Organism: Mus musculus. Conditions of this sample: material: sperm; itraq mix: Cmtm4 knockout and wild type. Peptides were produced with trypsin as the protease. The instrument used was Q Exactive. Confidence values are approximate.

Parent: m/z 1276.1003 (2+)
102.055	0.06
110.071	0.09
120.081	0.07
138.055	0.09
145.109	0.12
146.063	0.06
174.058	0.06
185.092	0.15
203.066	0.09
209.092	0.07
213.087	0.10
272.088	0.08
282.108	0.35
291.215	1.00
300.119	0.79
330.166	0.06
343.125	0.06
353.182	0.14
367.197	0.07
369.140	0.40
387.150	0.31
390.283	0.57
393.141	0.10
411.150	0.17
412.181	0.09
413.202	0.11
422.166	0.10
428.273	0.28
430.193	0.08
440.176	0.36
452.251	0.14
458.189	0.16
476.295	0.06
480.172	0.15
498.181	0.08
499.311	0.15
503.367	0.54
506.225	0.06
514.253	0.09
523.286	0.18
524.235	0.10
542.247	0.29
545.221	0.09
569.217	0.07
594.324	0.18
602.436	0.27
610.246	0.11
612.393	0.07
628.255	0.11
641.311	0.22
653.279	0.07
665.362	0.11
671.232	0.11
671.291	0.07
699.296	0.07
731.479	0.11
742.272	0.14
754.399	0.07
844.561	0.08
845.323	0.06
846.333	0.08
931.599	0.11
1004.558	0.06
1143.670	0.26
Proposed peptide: (+42.01)-MEPSDSASTAMEEPDSLEVLVK(+144.10)
Match confidence: 90%
Other possibilities: none
Calculated mass: 2550.1839 Da
Precursor mass error: +0.8 ppm
Neutral mass: 2550.186 Da
Interpreted peaks: 291.215 y1, 390.283 y2, 503.367 y3, 602.436 y4, 731.479 y5, 844.561 y6, 931.599 y7, 1143.670 y9, 174.058 b1, 671.232 b6-H2O, 742.272 b7-H2O, 146.063 a1, 282.108 int PSD-H2O, 300.119 int PSD, 330.166 int SLE, 387.150 int PSDS, 413.202 int PDSL, 458.189 int PSDSA, 542.247 int PDSLE, 545.221 int PSDSAS, 641.311 int PDSLEV, 102.055 immonium E, 145.109 intact tag